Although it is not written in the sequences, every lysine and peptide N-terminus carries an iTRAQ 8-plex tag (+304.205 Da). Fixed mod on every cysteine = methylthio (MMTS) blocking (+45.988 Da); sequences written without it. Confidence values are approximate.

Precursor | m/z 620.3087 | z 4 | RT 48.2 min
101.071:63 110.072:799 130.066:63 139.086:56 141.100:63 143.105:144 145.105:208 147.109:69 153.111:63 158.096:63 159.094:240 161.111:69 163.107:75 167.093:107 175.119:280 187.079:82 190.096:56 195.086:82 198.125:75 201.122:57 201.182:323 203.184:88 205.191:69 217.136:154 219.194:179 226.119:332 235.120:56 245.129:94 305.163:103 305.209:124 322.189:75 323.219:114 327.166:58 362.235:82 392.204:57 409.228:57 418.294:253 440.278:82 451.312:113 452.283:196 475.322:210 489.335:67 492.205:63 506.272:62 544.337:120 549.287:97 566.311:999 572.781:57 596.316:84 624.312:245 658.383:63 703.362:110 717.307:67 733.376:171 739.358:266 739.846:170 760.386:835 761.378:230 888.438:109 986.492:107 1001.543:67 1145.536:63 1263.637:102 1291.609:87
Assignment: LGCHPQTGFADIQGHPFFR (confidence 99%)
PTMs: only the fixed ones; Elemental formula: C105[13C]7H164N31[15N]O28S2; Intensity explained: 64%; Backbone bonds with an ion: 14 of 18; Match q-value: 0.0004; Taxon: Homo sapiens; Measured neutral mass: 2477.206 Da; Residues the ladder does not order: P5-Q6, T7-G8, A10-D11, P16-F17
Ion assignments:
Imm-Q 101.071
Imm-H 110.072
internal GH-CO 167.093
y1 175.119
internal GH 195.086
internal PQ-CO 198.125
internal PF-CO 217.136
internal PQ 226.119
internal HP 235.120
internal PF 245.129
y2-NH3 305.163
y2 322.189
internal PQT 327.166
b1 418.294
b2 475.322
y4-NH3 549.287
y4 566.311
b8^2 572.781
a3 596.316
b3 624.312
y5 703.362
a4 733.376
b11^2 739.358
y6 760.386
b4 761.378
y7 888.438
b6 986.492
y8 1001.543
b9 1291.609

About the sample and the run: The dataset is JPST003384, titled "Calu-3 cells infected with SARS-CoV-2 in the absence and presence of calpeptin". Source species: Homo sapiens. Sample conditions: strain: Calu-3; material: cells. The proteins had been digested by trypsin. Measured on TripleTOF 5600.